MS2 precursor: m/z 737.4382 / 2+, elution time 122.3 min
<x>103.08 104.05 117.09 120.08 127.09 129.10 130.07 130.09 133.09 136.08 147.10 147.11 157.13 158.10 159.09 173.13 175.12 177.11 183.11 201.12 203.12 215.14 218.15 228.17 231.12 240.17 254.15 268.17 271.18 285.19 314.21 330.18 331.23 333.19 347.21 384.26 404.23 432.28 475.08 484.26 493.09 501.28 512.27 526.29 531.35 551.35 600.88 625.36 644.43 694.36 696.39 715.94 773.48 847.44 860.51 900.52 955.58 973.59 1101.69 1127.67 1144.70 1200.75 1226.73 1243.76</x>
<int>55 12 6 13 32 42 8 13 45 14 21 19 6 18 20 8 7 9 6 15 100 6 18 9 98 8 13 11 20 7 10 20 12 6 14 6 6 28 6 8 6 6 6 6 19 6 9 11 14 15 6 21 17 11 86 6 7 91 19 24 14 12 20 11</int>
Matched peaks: 104.05: M immonium, 129.10: y1-H2O, 130.09: y1-NH3, 147.11: y1, 201.12: y2-NH3, 203.12: a2, 215.14: int(TL), 218.15: y2, 231.12: b2, 271.18: int(VK[Carbamyl]), 285.19: int(K[Carbamyl]L), 314.21: y3-NH3, 330.18: b3, 331.23: y3, 384.26: int(VK[Carbamyl]L), 432.28: y4, 484.26: b4-NH3, 501.28: b4, 531.35: y5, 644.43: y6, 773.48: y7, 860.51: y8, 955.58: y9-H2O, 973.59: y9, 1127.67: y10-NH3, 1144.70: y10, 1226.73: y11-NH3, 1243.76: y11
Best hit: MVVK[Carbamyl]LSEIVTLAK
Match probability: 90%
Molecular formula: C66H120N16O19S
Calculated monoisotopic mass: 1472.8636 Da
Precursor mass error: -1.2 ppm
Matched intensity: 61%
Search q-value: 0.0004
Protein match: Succinate--CoA ligase [ADP-forming] subunit beta, mitochondrial (SUCLA2, Q9P2R7)
Position in protein: 439-451
Protein's organism: Homo sapiens
Precursor neutral mass: 1472.862 Da

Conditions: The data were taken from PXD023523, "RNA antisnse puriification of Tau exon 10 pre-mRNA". Biological source: Homo sapiens. Sample conditions: strain: SH-SY5Y; material: cells; genotype: stably expressing Tau minigene; treatment: Tau minigene pre-mRNA probe pull-down; extract: RNA antisense purification after UV crosslinking. The digest was prepared with trypsin. Fragmentation by HCD; spectra measured on Q Exactive HF.